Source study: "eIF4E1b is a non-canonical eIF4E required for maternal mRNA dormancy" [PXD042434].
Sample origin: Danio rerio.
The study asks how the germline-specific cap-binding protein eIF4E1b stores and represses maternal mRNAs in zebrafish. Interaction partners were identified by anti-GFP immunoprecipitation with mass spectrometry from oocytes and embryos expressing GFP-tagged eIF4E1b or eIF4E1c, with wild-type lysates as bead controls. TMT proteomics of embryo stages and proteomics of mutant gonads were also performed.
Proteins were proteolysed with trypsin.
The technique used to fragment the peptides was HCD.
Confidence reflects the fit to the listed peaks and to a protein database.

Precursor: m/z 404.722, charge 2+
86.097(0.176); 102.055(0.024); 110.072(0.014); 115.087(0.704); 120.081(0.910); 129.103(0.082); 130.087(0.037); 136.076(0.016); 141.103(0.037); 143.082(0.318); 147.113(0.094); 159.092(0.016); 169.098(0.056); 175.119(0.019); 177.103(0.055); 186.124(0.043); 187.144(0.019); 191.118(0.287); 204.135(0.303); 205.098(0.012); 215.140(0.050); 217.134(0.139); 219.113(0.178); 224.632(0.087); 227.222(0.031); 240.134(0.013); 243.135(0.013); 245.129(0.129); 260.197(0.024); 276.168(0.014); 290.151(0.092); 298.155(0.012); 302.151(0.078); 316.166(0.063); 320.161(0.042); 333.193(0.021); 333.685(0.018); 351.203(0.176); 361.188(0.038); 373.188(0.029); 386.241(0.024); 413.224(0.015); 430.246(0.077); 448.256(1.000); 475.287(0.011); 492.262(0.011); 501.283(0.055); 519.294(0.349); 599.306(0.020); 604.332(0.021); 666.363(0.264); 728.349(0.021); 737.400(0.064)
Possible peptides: {"AAFAPFGK": 0.99}
Mods: none | Intensity explained: 90% | Bond coverage: 7 of 7 | Neutral mass: 807.429 Da | Order not shown by the fragments: none
Fragment matches: a2+ 115.09 | Imm-F 120.08 | y1-H2O+ 129.10 | y1-NH3+ 130.09 | internal AP-CO 141.10 | b2+ 143.08 | y1+ 147.11 | internal AP 169.10 | internal FG-CO 177.10 | y2-H2O+ 186.12 | internal AF-CO 191.12 | y2+ 204.14 | internal FG 205.10 | internal PF-CO 217.13 | internal AF 219.11 | y4++ 224.63 | internal PF 245.13 | b3+ 290.15 | internal PFG 302.15 | internal FAP 316.17 | y3-H2O+ 333.19 | y6++ 333.69 | y3+ 351.20 | b4+ 361.19 | internal APFG 373.19 | y4-H2O+ 430.25 | y4+ 448.26 | y5+ 519.29 | y6+ 666.36 | y7+ 737.40